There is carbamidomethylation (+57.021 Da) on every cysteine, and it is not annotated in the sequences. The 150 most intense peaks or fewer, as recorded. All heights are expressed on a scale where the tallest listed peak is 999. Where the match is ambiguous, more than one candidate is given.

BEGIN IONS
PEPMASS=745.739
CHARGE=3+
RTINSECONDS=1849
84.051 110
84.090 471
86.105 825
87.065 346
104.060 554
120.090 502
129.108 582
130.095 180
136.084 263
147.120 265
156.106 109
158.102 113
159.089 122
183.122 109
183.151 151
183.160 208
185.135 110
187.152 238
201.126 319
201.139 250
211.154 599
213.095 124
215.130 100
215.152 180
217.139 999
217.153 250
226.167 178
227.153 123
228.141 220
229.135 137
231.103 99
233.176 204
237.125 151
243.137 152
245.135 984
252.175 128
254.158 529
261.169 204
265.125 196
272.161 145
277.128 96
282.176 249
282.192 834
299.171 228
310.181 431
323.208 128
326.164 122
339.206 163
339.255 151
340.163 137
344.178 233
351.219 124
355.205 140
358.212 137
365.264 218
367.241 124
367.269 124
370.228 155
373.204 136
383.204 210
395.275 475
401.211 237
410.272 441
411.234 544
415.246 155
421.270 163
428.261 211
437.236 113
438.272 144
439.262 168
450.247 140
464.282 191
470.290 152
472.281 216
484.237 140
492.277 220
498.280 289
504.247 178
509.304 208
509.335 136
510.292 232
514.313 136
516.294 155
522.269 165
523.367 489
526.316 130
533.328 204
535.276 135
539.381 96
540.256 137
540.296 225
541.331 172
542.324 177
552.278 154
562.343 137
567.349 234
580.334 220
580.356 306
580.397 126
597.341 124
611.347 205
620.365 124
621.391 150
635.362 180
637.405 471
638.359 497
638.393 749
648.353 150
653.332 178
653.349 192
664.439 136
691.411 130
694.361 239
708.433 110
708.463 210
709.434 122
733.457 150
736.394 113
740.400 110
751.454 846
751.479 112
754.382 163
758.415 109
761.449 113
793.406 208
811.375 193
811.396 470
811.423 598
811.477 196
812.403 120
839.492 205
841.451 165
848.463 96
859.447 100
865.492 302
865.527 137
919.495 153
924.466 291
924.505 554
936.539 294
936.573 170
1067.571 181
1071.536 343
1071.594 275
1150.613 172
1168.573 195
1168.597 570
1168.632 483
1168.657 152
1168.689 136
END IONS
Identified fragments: 310.181 -> y2, 653.349 -> y5, 811.423 -> y7, 924.505 -> y8, 1071.594 -> y9, 1168.632 -> y10, 567.349 -> b5, 638.393 -> b6, 751.479 -> b7, 865.527 -> b8, 936.539 -> b9, 1067.571 -> b10, 848.463 -> b16++, 736.394 -> y6-H2O, 793.406 -> y7-H2O, 1150.613 -> y10-H2O, 339.206 -> b3-H2O, 437.236 -> b4-NH3, 733.457 -> b7-H2O, 367.241 -> b7-H2O++, 201.126 -> a2
Rank 1: DIKPLALNAMPFLGTLETYK (0.90)
Modifications: none
Molecular formula: C104H167N23O29S
Share of listed intensity explained: 16%
Cleavages seen: 12 of 19
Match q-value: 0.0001
Taxon: Helicobacter pylori
Neutral mass: 2234.195 Da
Residues whose order the peaks leave open: D1-L5, G14-T15, E17-T18, Y19-K20

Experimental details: Conditions of this sample: organism: Helicobacter pylori. Protease for the digest: trypsin.